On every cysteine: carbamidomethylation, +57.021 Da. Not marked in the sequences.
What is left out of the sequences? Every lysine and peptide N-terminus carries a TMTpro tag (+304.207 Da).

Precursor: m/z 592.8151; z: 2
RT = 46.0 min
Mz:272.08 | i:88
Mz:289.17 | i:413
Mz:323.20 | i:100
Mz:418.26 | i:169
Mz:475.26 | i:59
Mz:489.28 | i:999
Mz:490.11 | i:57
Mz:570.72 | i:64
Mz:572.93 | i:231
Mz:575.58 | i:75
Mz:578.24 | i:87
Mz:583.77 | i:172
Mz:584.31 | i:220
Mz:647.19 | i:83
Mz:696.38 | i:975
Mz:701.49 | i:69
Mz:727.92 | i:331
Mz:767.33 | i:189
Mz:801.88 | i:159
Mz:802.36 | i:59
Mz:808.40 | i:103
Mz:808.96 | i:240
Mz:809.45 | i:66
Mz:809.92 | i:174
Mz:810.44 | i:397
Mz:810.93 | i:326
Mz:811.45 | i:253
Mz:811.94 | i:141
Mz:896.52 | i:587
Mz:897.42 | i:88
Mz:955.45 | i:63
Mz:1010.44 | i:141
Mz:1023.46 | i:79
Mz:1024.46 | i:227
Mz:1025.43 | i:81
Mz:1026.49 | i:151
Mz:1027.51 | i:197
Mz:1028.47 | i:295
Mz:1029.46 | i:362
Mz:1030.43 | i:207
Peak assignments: y3-17 = 272.08; y3 = 289.17; y4 = 418.26; b2 = 475.26; p-18^2+ = 583.77; b4 = 767.33; b5 = 896.52; b5 13C = 897.42; b7 = 1010.44
Peptide call: AVYEEGGR
P(correct): 0.95
Also possible: none
Modified residues: only the fixed ones; Error: -0.1 ppm; Bonds covered: 4 of 7; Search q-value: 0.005; Protein: Fe-S oxidoreductase (KY5_2719c, A0A291Q8C2); Position in protein: 527-534; Order not shown by the fragments: A1-V2, Y3-E4

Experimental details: Organism of origin: Streptomyces formicae. Proteolysis was carried out with trypsin. Fragment spectra were generated by CID and measured on Orbitrap Eclipse. Fragments were measured at unit resolution, so match them within 0.5 m/z.